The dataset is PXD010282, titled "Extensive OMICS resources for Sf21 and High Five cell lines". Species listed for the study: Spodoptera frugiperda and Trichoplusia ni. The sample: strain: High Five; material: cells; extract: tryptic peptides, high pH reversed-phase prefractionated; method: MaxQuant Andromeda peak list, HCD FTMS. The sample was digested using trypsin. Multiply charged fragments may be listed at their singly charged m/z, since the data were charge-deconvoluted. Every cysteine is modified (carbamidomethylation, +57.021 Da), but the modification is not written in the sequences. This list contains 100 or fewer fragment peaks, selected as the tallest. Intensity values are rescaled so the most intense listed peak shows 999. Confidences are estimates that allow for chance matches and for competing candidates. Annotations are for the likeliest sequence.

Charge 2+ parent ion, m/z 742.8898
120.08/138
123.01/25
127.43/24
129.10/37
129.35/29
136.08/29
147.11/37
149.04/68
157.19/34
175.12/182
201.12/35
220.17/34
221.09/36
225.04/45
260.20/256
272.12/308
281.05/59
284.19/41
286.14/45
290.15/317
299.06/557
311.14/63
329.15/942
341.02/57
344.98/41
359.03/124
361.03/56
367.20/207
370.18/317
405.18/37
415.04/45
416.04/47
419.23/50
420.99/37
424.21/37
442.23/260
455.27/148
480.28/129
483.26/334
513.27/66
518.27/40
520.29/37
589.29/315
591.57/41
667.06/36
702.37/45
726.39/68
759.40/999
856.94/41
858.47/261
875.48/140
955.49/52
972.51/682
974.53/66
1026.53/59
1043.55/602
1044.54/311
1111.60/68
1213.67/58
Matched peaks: y1 175.12; y2 290.15; y3 405.18; y4 518.27; y5 589.29; y6 702.37; y7 759.40; y8 858.47; y9 972.51; y10 1043.55; y12 1213.67; b2 272.12; b3 329.15; b4 442.23; b5 513.27; b7 726.39; y9-NH3 955.49; y10-NH3 1026.53; b3-H2O 311.14; b4-H2O 424.21; int LGL 284.19
Possible peptides:
  [+43.0058]-DLGLANVGIALDDR, probability 0.75